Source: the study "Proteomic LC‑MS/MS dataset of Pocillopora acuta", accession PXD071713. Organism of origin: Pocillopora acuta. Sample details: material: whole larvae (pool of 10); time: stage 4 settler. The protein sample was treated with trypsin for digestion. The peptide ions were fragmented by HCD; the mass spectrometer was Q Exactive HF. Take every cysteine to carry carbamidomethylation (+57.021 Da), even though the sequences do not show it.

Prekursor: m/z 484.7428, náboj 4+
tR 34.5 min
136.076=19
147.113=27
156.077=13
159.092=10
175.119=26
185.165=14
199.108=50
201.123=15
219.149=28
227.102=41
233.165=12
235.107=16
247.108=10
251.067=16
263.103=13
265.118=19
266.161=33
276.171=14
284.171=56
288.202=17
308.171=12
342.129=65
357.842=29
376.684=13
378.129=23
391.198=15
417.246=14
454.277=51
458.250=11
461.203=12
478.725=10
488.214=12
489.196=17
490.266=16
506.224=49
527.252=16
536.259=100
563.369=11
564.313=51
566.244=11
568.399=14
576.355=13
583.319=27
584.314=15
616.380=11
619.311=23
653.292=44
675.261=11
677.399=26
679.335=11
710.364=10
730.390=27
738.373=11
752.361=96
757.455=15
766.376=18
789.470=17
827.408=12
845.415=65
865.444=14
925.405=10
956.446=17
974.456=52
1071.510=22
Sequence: VFKDFDIPEDFEGIHK
Certainty: confident
Competing matches: none found
Error: +0.3 ppm
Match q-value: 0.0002
Residues the ladder does not order: V1-D4, F5-D6, G13-I14
Ions assigned: 147.113 [y1]; 199.108 [internal PE-CO]; 219.149 [a2]; 227.102 [internal PE]; 235.107 [internal DF-CO]; 263.103 [internal DF]; 266.161 [y2-H2O]; 276.171 [internal FK]; 284.171 [y2]; 308.171 [internal GIH]; 342.129 [internal PED]; 357.842 [y9+++]; 376.684 [b6++]; 378.129 [internal DFD]; 391.198 [internal FKD]; 454.277 [y4]; 478.725 [y8-H2O++]; 489.196 [internal PEDF]; 490.266 [b4]; 506.224 [internal KDFD]; 527.252 [y9-H2O++]; 536.259 [y9++]; 583.319 [y5]; 675.261 [internal PEDFEG]; 730.390 [y6]; 752.361 [b6]; 827.408 [y7-H2O]; 845.415 [y7]; 865.444 [b7]; 956.446 [y8-H2O]; 974.456 [y8]; 1071.510 [y9]